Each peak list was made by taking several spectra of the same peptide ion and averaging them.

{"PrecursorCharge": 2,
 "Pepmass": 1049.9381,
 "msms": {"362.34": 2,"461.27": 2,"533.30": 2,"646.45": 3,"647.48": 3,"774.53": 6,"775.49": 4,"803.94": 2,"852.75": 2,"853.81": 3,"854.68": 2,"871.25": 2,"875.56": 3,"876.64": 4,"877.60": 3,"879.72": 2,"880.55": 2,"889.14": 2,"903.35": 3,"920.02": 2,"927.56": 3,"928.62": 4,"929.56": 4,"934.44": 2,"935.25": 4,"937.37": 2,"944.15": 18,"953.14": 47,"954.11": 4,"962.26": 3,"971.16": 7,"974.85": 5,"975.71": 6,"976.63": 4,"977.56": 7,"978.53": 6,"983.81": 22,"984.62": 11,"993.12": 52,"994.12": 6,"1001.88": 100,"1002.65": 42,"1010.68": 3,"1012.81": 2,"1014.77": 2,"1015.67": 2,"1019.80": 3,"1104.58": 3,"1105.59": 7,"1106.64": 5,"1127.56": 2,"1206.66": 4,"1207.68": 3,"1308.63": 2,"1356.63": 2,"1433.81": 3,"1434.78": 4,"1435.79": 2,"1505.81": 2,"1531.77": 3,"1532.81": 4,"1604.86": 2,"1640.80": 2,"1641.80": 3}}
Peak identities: 362.34 = y3, 461.27 = y4, 646.45 = y6, 774.53 = y8, 875.56 = y9, 1104.58 = y12, 1604.86 = y18-H3PO4
Candidates, best first:
1) GAS(ph)TTAGS(ph)TTGATTGANAVQSK - 20%
2) GAS(ph)TT(ph)AGSTTGATTGANAVQSK - 10%
3) GAS(ph)TTAGST(ph)TGATTGANAVQSK - 10%
4) GAS(ph)TTAGSTT(ph)GATTGANAVQSK - 10%
5) another sequence or form - 50%

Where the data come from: The biological source of the sample is Plasmodium falciparum. Fragmentation was carried out by CID. Low-resolution MS/MS; allow 0.5 m/z on fragment masses.